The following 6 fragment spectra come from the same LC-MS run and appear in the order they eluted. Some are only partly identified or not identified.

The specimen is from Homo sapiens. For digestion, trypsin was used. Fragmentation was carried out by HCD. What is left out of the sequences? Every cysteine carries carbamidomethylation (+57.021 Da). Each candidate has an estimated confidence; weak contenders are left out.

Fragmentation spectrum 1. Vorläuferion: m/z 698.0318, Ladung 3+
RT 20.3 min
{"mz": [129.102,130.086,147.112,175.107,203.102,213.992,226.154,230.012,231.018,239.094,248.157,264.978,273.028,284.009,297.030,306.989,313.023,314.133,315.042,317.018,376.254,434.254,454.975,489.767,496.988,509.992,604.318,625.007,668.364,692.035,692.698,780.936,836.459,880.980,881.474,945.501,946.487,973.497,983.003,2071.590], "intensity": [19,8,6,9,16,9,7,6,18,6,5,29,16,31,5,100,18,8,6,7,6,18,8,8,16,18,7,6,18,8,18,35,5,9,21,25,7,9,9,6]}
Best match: TTEAEPKPLEEPKHETKK
Conf.: 90%
Modified residues: none
Intensity explained: 35%
Annotation: 780.936: y13++, 945.501: y16++, 129.102: y1-H2O, 668.364: y11++, 434.254: y7++, 203.102: b2, 175.107: a2, 973.497: b17++, 880.980: y15++, 130.086: y1-NH3, 692.035: precursor-H2O+++, 489.767: y8-H2O++, 314.133: b3-H2O, 147.112: y1, 376.254: y3, 836.459: y14-H2O++

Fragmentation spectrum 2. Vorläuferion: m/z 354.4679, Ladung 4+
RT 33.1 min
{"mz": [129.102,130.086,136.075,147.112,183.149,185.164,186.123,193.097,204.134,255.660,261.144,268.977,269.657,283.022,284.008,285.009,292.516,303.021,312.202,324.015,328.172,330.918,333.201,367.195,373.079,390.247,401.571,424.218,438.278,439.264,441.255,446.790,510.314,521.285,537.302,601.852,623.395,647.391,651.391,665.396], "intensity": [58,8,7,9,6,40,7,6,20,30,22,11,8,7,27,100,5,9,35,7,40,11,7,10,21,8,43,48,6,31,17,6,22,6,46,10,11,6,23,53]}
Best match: VIGRNPIKIGYGK
Conf.: 99%
Modified residues: none
Intensity explained: 54%
Annotation: 129.102: y1-H2O, 665.396: y6, 424.218: y4, 537.302: y5, 401.571: y11+++, 328.172: internal GRN, 185.164: a2, 439.264: y12+++, 204.134: y2, 441.255: internal IGRN, 601.852: y11++, 367.195: y3, 147.112: y1, 130.086: y1-NH3, 333.201: y6++, 136.075: immonium Y, 186.123: y2-H2O, 292.516: y8+++

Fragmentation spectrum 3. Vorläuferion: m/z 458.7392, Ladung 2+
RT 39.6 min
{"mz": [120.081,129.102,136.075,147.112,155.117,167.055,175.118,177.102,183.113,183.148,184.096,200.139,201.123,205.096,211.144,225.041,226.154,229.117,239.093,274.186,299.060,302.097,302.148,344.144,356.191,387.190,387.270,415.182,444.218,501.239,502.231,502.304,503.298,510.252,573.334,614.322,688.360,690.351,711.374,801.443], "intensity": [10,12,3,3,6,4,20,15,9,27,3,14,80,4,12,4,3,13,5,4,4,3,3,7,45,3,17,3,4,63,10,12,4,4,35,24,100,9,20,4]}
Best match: N[Deamidated]LDADLVR
Conf.: 99%
Modified residues: deamidation on N1
Intensity explained: 46%
Annotation: 688.360: y6, 201.123: a2, 573.334: y5, 175.118: y1, 387.270: y3, 229.117: b2, 344.144: b3, 801.443: y7, 274.186: y2, 415.182: b4, 302.097: internal DAD

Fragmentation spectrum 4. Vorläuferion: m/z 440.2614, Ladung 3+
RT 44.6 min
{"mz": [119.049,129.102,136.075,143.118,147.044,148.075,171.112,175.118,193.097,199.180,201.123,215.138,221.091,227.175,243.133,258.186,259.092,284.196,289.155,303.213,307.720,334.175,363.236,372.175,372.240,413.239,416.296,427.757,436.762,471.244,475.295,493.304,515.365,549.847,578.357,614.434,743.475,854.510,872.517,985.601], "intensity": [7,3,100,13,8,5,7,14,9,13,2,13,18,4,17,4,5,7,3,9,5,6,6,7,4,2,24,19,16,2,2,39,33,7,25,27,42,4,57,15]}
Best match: YGIIEEVVIKR
Conf.: 99%
Modified residues: none
Intensity explained: 95%
Annotation: 136.075: immonium Y, 872.517: y7, 743.475: y6, 493.304: y8++, 515.365: y4, 614.434: y5, 578.357: y10++, 416.296: y3, 427.757: y7-H2O++, 221.091: b2, 243.133: internal IE, 436.762: y7++, 985.601: y8, 175.118: y1, 215.138: internal IE-CO, 143.118: internal GI-CO, 199.180: internal II-CO, 303.213: y2, 193.097: a2, 171.112: internal GI, 372.175: internal IEE, 284.196: internal GII, 549.847: y9++, 334.175: b3, 363.236: y6-H2O++, 307.720: y5++, 259.092: internal EE, 854.510: y7-H2O, 227.175: internal II, 258.186: y4++, 372.240: y6++, 471.244: internal IEEV, 413.239: internal GIIE

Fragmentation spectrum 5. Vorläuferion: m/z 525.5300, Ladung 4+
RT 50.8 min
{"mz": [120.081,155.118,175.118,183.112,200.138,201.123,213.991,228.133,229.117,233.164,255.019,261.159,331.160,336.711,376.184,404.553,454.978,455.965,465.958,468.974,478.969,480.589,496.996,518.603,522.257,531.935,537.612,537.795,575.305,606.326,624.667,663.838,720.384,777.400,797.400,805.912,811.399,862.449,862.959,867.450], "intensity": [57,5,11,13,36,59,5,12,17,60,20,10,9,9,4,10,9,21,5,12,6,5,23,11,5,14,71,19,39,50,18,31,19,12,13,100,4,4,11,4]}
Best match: NLFIGNLDHSVSEVELRR picked at isotope +1
Conf.: 70%
Close rivals: N[Deamidated]LFIGNLDHSVSEVELRR - 20%
The 1 Da shift has two readings: isotope or deamidation.
Annotation, assuming the first: 805.912: y14++, 537.612: y14+++, 233.164: internal LF-CO, 201.123: internal LD-CO, 120.081: immonium F, 606.326: y10++, 575.305: y15+++, 200.138: a2, 663.838: y11++, 720.384: y12++, 537.795: y9++, 229.117: internal LD, 797.400: y14-NH3++, 777.400: y13++, 228.133: b2, 175.118: y1, 518.603: y13+++, 261.159: internal LF, 404.553: y10+++, 336.711: y5++, 480.589: y12+++, 862.449: y15++

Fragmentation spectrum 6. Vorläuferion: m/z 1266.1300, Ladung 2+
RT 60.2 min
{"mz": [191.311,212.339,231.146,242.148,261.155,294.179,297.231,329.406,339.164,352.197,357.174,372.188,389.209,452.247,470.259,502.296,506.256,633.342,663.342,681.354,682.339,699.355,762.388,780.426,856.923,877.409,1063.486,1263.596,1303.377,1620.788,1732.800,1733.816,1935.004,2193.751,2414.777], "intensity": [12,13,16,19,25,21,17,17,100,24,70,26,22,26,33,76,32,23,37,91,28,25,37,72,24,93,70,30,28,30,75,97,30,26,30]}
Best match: EVQLQTVINNQSLWDEMLQNK picked at isotope +1
Conf.: 70%
Close rivals: EVQLQTVINN[Deamidated]QSLWDEMLQNK - 10%; EVQLQTVIN[Deamidated]NQSLWDEMLQNK - 5%; EVQLQTVINNQ[Deamidated]SLWDEMLQNK - 5%
Annotation, assuming the first: 339.164: b3-H2O, 1733.816: y14 isotope, 877.409: y7, 681.354: b6-H2O, 502.296: y4, 1732.800: y14, 780.426: b7-H2O, 1063.486: y8, 357.174: b3, 762.388: y6, 470.259: b4, 1263.596: y10, 682.339: b6-NH3, 372.188: y3-NH3, 452.247: b4-H2O, 261.155: y2, 699.355: b6, 633.342: y5, 389.209: y3, 242.148: internal QL